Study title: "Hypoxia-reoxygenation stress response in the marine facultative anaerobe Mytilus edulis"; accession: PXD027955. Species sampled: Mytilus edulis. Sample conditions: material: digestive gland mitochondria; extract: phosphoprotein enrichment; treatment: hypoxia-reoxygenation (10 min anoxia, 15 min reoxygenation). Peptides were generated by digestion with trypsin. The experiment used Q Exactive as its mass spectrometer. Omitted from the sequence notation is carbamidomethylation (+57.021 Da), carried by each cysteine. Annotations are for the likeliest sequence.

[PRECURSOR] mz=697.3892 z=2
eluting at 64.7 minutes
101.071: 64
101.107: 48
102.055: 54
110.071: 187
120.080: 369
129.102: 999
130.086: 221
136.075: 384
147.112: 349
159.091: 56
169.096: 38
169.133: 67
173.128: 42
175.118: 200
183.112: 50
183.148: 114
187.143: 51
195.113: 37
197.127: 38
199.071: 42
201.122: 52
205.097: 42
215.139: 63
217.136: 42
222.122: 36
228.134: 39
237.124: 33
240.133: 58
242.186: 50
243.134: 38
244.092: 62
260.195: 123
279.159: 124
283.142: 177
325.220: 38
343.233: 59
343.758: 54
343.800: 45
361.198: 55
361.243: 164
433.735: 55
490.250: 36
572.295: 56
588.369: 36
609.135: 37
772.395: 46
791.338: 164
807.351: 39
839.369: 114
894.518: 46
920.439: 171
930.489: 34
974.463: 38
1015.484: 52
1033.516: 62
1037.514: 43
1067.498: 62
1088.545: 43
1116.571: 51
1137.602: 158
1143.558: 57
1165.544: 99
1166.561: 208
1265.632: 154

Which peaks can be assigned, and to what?
147.112: y(1) +K; 260.195: y(2) +I; 361.243: y(3) +T; 894.518: y(8); 1137.602: y(10) +DQ; 807.351: b(7); 920.439: b(8) +L; 1033.516: b(9) +I; 129.102: y(1)-H2O; 130.086: y(1)-NH3; 242.186: y(2)-H2O; 343.233: y(3)-H2O; 240.133: b(2)-NH3; 1116.571: b(10)-H2O; 101.107: a(1); 101.071: imm(Q); 136.075: imm(Y)

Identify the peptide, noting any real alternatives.
KQDQSYGLITIK (firm)

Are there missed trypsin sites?
The count is 1, after K1.

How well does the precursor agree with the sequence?
By calculation the m/z is 697.3879, which means an error of +1.8 ppm.